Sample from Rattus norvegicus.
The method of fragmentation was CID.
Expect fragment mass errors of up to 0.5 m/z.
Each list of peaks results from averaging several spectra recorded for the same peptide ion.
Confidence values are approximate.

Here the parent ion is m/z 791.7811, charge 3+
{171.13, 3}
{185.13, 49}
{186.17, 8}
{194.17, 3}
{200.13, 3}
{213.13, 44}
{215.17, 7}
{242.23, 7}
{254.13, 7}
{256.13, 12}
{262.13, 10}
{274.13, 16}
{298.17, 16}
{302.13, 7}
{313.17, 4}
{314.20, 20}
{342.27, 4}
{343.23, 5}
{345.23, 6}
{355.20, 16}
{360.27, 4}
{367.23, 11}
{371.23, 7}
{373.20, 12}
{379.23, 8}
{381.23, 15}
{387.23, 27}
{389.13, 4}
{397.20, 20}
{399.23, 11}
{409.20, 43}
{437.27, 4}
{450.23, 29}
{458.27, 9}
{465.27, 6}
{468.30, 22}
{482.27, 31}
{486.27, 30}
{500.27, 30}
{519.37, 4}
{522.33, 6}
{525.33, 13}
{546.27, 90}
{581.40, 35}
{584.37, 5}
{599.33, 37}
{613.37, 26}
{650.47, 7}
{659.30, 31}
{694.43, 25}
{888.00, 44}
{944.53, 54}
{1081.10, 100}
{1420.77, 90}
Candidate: VLTTALLLQAASALANYIHFSR (90%)
Elemental formula: C109H177N29O30
Monoisotopic mass: 2372.3216 Da
Fragment ions: {"185.13": "a2", "213.13": "b2", "262.13": "y2", "274.13": "y4++", "314.20": "b3", "387.23": "a4", "397.20": "b4-H2O", "409.20": "y3", "458.27": "a5", "468.30": "b5-H2O", "486.27": "b5", "546.27": "y4", "581.40": "b6-H2O", "599.33": "b6", "659.30": "y5", "694.43": "b7-H2O", "888.00": "y16++", "944.53": "y17++", "1081.10": "y20++", "1420.77": "y13"}